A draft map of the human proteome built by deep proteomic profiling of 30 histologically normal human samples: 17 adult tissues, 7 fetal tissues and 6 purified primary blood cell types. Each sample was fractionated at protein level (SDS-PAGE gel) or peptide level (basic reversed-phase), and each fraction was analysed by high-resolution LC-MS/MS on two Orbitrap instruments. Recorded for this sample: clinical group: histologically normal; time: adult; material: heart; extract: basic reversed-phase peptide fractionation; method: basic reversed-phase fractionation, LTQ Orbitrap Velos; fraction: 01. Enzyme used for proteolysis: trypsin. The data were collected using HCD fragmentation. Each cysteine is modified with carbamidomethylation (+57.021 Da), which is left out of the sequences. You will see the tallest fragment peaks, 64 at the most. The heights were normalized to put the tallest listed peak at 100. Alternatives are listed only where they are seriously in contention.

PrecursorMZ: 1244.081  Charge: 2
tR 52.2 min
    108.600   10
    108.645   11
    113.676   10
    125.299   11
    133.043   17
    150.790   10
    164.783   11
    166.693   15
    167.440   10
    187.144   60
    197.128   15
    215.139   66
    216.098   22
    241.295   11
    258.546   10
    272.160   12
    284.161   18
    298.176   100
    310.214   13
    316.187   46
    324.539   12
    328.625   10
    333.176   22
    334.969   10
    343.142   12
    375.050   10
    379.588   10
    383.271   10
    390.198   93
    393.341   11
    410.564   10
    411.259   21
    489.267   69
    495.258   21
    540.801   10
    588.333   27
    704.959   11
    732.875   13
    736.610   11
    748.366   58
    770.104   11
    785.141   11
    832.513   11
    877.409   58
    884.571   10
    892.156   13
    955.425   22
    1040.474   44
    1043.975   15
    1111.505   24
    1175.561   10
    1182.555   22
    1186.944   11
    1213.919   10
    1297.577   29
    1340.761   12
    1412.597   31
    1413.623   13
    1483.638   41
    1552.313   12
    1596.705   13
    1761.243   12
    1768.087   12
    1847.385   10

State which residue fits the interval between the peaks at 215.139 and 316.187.
For a gap of 101.048, the match is threonine (T), with residue mass 101.048.

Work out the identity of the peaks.
133.043: imm C(cam) | 187.144: a2 | 197.128: b2-H2O | 215.139: b2 | 216.098: SQ internal | 272.160: SLA internal | 298.176: b3-H2O | 316.187: b3 | 333.176: y3 | 390.198: y4 | 411.259: b4-H2O | 489.267: y5 | 588.333: y6 | 748.366: y7 | 877.409: y8 | 1040.474: y9 | 1111.505: y10 | 1182.555: y11 | 1297.577: y12 | 1412.597: y13 | 1483.638: y14 | 1596.705: y15

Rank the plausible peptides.
TLTISQCSLADDAAYQ(deam)CVVGGEK 99%

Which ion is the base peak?
Assignment for m/z 298.176: b3-H2O, i.e. the first 3 residues (TLT), charge 1+ after loss of water.